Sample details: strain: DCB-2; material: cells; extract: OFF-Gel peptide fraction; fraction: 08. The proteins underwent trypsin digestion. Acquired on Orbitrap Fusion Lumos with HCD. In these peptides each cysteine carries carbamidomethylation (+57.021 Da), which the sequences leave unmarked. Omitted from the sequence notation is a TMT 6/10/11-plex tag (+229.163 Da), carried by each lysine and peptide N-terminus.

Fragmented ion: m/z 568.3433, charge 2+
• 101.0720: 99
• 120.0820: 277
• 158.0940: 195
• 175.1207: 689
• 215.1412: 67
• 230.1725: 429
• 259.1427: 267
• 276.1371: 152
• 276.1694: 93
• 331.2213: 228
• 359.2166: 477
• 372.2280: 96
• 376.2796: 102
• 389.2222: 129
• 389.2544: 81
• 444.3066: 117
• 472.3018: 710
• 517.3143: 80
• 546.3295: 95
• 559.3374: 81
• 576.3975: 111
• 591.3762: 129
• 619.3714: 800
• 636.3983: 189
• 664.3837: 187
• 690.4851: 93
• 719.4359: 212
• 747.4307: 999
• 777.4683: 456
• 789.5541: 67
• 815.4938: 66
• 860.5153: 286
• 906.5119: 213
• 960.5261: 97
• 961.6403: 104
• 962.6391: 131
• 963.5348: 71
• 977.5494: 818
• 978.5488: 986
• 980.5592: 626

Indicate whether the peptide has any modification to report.
Negative.

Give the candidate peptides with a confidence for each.
ELFQLTR
Conf.: 0.99

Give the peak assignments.
b4+ = 747.4307 | b3+ = 619.3714 | b2+ = 472.3018 | y1+ = 175.1207 | b1+ = 359.2166 | y6+ = 777.4683 | intact tag = 230.1725 | b5+ = 860.5153 | immonium F = 120.0820 | y2-NH3+ = 259.1427 | a1+ = 331.2213 | a4+ = 719.4359 | y1-NH3+ = 158.0940 | y5+ = 664.3837 | internal FQ = 276.1371 | a3+ = 591.3762 | internal LFQ = 389.2222 | a2+ = 444.3066 | immonium Q = 101.0720 | y3-NH3+ = 372.2280 | y2+ = 276.1694 | precursor-H2O++ = 559.3374 | y3+ = 389.2544 | y4+ = 517.3143 | internal LT = 215.1412

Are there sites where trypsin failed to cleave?
None.

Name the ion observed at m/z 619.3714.
The ion observed at m/z 619.3714 is b3+. It represents the first 3 residues (ELF), charge 1+.

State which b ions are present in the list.
b1, b2, b3, b4 and b5.

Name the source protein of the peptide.
Anti-sigma factor antagonist (Dhaf_4431, B8FVN4), residues 86 to 92.